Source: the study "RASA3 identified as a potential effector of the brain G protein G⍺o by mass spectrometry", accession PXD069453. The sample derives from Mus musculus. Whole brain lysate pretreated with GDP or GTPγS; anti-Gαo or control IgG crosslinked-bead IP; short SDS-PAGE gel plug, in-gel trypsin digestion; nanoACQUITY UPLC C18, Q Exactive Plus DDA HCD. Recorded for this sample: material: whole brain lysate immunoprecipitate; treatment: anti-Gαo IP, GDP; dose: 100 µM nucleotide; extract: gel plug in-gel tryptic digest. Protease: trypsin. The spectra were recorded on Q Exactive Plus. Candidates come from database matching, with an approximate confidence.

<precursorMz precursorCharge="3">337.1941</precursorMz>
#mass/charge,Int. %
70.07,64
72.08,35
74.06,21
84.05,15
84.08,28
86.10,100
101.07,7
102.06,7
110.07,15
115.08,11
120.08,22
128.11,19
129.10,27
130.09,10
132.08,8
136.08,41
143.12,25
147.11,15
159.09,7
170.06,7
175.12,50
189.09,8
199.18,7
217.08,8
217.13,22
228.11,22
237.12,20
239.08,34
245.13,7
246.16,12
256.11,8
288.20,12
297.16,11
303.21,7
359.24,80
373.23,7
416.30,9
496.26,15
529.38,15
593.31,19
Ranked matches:
* TYSELLKR: 99%
Elemental formula: C45H76N12O14
Cleavages seen: 5 of 7
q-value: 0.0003
Precursor neutral mass: 1008.560 Da
Order taken from the database: T1-Y2, S3-E4
Peak annotations:
- y1, 175.12
- y2, 303.21
- y3, 416.30
- y4, 529.38
- y6^2, 373.23
- a1, 74.06
- a2, 237.12
- imm E-H2O, 84.05
- imm K-NH3, 84.08
- imm L/I, 86.10
- imm E, 102.06
- imm Y, 136.08